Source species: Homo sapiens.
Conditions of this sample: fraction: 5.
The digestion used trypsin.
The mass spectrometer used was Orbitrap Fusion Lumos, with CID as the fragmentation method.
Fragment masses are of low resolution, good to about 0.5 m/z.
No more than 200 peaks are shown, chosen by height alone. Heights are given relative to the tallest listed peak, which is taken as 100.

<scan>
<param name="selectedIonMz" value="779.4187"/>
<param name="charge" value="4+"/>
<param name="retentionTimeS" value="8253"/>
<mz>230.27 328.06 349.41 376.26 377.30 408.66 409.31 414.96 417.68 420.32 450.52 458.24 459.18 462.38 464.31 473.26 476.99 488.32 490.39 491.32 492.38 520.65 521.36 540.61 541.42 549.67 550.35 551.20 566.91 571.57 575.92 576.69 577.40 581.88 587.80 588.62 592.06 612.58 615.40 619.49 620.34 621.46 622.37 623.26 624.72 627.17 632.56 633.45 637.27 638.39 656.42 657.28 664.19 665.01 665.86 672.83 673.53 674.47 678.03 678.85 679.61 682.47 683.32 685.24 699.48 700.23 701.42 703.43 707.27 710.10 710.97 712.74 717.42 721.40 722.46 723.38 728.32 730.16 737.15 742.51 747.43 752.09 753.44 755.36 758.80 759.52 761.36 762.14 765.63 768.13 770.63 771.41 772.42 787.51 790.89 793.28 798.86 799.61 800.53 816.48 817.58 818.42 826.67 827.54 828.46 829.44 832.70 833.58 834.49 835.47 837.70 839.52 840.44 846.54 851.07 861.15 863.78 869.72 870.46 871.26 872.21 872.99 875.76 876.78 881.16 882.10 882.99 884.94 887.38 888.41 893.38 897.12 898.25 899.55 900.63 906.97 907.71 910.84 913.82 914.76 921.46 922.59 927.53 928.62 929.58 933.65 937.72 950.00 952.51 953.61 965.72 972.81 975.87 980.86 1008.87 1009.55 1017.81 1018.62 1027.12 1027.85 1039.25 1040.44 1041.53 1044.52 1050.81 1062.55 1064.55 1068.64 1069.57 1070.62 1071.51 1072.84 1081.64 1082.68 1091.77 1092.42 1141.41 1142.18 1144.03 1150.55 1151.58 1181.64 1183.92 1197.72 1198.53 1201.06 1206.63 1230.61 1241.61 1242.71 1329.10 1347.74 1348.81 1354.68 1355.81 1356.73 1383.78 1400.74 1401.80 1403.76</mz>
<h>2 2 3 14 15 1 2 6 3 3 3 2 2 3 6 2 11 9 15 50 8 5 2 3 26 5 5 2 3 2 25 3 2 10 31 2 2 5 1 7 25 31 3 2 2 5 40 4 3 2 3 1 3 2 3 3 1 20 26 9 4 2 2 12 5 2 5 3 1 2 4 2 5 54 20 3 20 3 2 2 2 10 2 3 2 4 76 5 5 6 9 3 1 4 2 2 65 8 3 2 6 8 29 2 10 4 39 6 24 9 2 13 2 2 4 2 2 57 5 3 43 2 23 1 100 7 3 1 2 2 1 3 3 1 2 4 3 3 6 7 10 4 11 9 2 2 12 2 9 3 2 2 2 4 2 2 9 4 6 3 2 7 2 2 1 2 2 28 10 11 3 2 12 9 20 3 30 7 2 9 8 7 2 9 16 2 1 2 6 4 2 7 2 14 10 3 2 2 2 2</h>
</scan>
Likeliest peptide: [TMT6plex]-LYFDALEC[Carbamidomethyl]LPEDK[TMT6plex]EVLTEDK[TMT6plex] - near certain, 99%
Precursor mass error: +0.2 ppm | Intensity explained: 38% | Source protein: Ubiquitin-like modifier-activating enzyme 1 (UBA1, P22314) | Position in protein: 424-443
Annotated peaks:
mz,ion
881.16,y11++
721.40,y4
491.32,y2
872.21,y11-H2O++
832.70,y10++
587.80,y11+++
621.46,b8++
1141.41,b15++
620.34,y3
834.49,y5
1091.77,b14++
722.46,y4 iso1
376.26,y1
1354.68,b9
839.52,b5
1081.64,b7
937.72,y12++
476.99,b6++
1355.81,b9 iso1
1017.81,y13++
488.32,b2-H2O
952.51,b6
835.47,y5 iso1
1082.68,b7 iso1
1197.72,b16++
492.38,y2 iso1
1241.61,b8
1242.71,b8 iso1
953.61,b6 iso1
840.44,b5 iso1
933.65,y6